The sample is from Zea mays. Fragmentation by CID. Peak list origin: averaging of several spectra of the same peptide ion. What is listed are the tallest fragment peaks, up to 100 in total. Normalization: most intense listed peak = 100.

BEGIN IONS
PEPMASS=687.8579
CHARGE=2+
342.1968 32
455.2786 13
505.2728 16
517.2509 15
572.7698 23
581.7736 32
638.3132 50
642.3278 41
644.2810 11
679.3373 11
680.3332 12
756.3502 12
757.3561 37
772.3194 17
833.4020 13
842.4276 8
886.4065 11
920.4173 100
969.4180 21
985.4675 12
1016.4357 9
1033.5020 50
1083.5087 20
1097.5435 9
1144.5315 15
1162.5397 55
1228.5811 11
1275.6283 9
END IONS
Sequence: VLEIYDHNIMK (prob. 99%)
Molecular formula: C62H99N15O18S; Intensity explained: 78%; Backbone bonds with an ion: 9 of 10
What each peak is:
342.1968,b3
455.2786,b4
505.2728,y4
517.2509,y8++
572.7698,y9-H2O++
581.7736,y9++
638.3132,y10++
642.3278,y5
679.3373,precursor-NH3++
757.3561,y6
920.4173,y7
1033.5020,y8
1097.5435,b9
1144.5315,y9-H2O
1162.5397,y9
1228.5811,b10
1275.6283,y10